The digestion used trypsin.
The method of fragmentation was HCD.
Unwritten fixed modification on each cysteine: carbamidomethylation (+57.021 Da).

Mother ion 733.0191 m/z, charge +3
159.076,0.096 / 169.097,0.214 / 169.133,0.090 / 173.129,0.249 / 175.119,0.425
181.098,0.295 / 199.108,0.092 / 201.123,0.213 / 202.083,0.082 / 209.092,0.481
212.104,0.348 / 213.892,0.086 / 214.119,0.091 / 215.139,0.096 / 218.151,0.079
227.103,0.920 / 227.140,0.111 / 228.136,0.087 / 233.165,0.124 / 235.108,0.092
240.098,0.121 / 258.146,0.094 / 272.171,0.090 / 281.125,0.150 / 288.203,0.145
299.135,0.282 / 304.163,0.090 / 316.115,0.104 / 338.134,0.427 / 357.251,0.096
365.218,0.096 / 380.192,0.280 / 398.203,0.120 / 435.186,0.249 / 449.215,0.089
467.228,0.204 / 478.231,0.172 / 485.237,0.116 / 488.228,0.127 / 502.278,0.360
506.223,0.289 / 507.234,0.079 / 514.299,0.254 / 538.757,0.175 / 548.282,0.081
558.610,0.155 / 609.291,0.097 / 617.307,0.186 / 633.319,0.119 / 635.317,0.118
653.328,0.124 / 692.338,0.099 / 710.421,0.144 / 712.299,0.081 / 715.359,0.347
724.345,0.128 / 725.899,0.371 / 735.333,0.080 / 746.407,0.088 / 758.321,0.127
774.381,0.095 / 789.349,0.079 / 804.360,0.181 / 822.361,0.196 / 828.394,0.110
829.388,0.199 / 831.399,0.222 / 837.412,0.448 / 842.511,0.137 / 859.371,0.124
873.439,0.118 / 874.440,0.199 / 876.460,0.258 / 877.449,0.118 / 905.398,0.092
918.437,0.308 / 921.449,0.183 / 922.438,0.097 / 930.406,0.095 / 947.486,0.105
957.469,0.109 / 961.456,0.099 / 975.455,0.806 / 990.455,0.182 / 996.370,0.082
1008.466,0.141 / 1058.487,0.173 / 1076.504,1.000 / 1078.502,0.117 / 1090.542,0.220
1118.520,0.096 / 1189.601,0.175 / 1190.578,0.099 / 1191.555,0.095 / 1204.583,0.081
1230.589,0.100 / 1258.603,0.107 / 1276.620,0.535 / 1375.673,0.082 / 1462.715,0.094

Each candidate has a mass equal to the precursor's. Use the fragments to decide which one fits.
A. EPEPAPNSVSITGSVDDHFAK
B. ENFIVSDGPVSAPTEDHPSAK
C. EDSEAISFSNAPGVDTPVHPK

Answer: A (EPEPAPNSVSITGSVDDHFAK). Series b and y, matched ions: 21 for A, 2 for B and 0 for C.

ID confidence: near certain, 99%
Annotation:
int TG: 159.076
int PA: 169.097
a2: 199.108
y2-NH3: 201.123
int NS: 202.083
b2-H2O: 209.092
int PN: 212.104
int IT: 215.139
y2: 218.151
b2: 227.103
int PNS-H2O: 281.125
int PNS: 299.135
b3-H2O: 338.134
y3: 365.218
int PAPN: 380.192
int PNSV: 398.203
b4-H2O: 435.186
int PAPNS: 467.228
int PNSVS: 485.237
y9^2: 488.228
y4: 502.278
b5-H2O: 506.223
y10^2: 538.757
y5: 617.307
b7: 735.333
b8-H2O: 804.360
b8: 822.361
y16-H2O^2: 828.394
y7: 831.399
y16^2: 837.412
y8: 918.437
b9: 921.449
y9: 975.455
b19^2: 990.455
b10: 1008.466
y10-H2O: 1058.487
y10: 1076.504
y11: 1189.601
b12-H2O: 1204.583
y12-H2O: 1258.603
y12: 1276.620
y13: 1375.673
y14: 1462.715